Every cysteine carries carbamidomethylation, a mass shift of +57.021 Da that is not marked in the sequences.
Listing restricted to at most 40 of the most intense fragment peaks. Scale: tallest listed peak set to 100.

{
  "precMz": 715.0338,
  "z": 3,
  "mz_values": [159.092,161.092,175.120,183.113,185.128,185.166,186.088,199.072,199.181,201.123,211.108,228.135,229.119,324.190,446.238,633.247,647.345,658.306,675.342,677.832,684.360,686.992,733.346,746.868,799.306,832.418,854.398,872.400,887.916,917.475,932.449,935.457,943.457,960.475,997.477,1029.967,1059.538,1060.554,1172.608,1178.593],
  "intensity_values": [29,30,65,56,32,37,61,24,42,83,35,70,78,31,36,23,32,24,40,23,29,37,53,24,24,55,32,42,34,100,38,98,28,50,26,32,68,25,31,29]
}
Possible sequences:
1. EVLSEGQEVIVQVEK[Carbamyl]EER (possible, 40%)
Neutral mass: 2142.080 Da
Identified fragments: y1 (175.12) | a2 (201.12) | b2-H2O (211.11) | b2 (229.12) | b3-H2O (324.19) | y5 (733.35) | y6 (832.42) | b8-H2O (854.40) | b8 (872.40) | y7-NH3 (943.46) | y7 (960.48) | y8 (1059.54)

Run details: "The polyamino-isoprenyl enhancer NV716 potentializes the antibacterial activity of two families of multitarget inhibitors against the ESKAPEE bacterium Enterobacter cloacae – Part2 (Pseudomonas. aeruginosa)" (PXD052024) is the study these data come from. Organism: Pseudomonas aeruginosa BWHPSA046. The sample: strain: PAO1; material: total cell lysate; extract: streptavidin enrichment of desthiobiotin-clicked proteins. The protease here was trypsin. Instrument = Q Exactive Plus. The peak lists were processed by MaxQuant, which moves fragments of known charge to their 1+ m/z.